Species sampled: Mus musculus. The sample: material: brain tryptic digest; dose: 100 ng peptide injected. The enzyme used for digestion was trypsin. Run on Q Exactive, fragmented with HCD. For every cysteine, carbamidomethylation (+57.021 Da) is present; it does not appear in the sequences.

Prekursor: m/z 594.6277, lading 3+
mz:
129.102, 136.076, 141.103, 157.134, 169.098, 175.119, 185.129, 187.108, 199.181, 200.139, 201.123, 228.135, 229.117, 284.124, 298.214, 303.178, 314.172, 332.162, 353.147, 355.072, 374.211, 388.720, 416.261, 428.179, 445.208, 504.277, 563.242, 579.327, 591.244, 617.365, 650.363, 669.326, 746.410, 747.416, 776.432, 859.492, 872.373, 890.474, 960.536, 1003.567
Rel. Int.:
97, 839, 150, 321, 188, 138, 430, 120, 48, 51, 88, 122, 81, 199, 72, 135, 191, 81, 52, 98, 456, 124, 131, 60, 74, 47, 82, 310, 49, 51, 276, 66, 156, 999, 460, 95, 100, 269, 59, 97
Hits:
1. LAEMPADSGYPAYLGAR - 99%
Elemental formula: C79H120N20O25S
Error: +8.9 ppm
Bonds covered: 9 of 16
Protein match: V-type proton ATPase catalytic subunit A (Atp6v1a, P50516)
Protein positions: 365-381
Observed mass: 1780.861 Da
Explained peaks:
y7 747.416
Y immonium 136.076
y7^2 374.211
b2 185.129
a2 157.134
y5 579.327
y6 650.363
internal PAD 284.124
b3 314.172
internal PA 169.098
internal PA-28 141.103
y1 175.119
y3 303.178
y4 416.261
internal YPA 332.162
b4 445.208
y13^2 669.326
internal PADSG 428.179
internal PADSGY 591.244